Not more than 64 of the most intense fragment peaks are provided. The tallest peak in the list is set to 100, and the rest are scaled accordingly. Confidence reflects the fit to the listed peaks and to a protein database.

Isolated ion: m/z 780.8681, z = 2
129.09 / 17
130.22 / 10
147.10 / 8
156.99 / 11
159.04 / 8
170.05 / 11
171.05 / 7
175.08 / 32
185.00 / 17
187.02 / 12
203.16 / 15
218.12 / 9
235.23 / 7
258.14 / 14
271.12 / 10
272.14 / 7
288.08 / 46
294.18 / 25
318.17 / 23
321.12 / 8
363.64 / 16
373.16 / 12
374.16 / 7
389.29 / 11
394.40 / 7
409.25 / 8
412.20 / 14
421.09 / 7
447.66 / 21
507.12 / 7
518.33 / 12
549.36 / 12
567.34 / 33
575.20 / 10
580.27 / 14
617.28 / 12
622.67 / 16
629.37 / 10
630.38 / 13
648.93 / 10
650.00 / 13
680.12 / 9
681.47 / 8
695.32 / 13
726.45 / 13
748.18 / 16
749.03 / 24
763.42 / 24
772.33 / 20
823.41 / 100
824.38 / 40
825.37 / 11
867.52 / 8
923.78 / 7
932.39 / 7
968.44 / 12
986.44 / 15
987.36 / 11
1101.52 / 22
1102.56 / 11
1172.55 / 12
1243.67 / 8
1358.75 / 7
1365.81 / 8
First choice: TTDAADYPHATEIR
P(correct): 0.99
Mods: none; Neutral mass: 1559.722 Da; Order not fixed by the main ion series: H9-A10, T11-E12, I13-R14
Identified fragments:
y2: 288.08
y4: 518.33
y6: 726.45
y7: 823.41
y7++: 412.20
y8: 986.44
y9: 1101.52
y10: 1172.55
y11: 1243.67
y12: 1358.75
y12++: 680.12
b2: 203.16
b3: 318.17
b4: 389.29
b6: 575.20
y1-H2O: 156.99
y2-NH3: 271.12
y8-H2O: 968.44
b2-H2O: 185.00
y1 or a2: 175.08
y7 isotope: 824.38
y8 isotope: 987.36
y9 isotope: 1102.56

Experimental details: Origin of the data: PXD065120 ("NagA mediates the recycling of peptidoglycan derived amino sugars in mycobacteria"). The biological source of the sample is Mycolicibacterium smegmatis. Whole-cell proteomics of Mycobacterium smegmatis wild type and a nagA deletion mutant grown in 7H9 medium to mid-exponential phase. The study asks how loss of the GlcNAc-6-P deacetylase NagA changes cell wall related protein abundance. Sample conditions: material: whole cells; medium: Middlebrook 7H9; time: mid-exponential phase (OD600 0.8); genotype: nagA deletion mutant. Proteins were subjected to digestion with trypsin. Source instrument: Orbitrap Fusion. Low-resolution MS/MS; allow 0.5 m/z on fragment masses.